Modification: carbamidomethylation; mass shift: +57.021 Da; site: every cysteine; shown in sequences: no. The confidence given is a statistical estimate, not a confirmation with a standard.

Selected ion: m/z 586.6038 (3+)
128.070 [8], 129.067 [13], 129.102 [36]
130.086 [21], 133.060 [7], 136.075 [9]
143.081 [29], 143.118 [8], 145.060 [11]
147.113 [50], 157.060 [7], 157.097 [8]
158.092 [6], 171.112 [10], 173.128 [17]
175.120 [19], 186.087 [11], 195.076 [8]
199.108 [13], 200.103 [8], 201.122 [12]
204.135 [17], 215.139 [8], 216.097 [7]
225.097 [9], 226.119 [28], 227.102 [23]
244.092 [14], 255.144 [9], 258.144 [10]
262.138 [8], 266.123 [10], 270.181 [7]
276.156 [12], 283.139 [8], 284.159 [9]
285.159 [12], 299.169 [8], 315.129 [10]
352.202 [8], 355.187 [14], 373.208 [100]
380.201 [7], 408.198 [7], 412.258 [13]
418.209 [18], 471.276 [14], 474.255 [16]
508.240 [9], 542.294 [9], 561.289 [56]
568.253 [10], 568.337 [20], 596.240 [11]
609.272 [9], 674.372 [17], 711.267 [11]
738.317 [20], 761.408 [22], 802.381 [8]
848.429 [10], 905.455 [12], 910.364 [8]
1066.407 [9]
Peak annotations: y1 (147.113), y2 (276.156), y3 (373.208), y4 (474.255), y5 (561.289), y6 (674.372), y7 (761.408), y8 (848.429), y9 (905.455), b2 (143.081), b3 (200.103), b5 (408.198), b7 (609.272), b8 (738.317), b10 (910.364), y1-H2O (129.102), y1-NH3 (130.086), y2-H2O (258.144), a5 (380.201), int(AG) (129.067), int(GS) (145.060), int(TP-CO) (171.112), int(SI-CO) (173.128), int(TP) (199.108), int(SI) (201.122), int(NE-CO) (216.097), int(HS) (225.097), int(PE) (227.102), int(NE) (244.092), int(GAH) (266.123)
Call: AAGAHSNEN(deam)GSSISTPEK (99%)
PTMs: deamidation on N9 | Precursor error: +1.8 ppm | Explained intensity: 62% | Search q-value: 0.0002 | Protein match: Trimeric intracellular cation channel type 1B.1 (tric-1B.1, Q9NA75) | Protein positions: 275-292 | Precursor neutral mass: 1756.790 Da | Order not fixed by the main ion series: A4-H5, S6-N7

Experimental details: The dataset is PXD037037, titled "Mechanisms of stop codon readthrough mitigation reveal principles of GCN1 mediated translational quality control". Species listed for the study: Caenorhabditis elegans and Homo sapiens. Proteins were subjected to digestion with trypsin. Peptides were fragmented with HCD and the spectra were recorded on Q Exactive HF.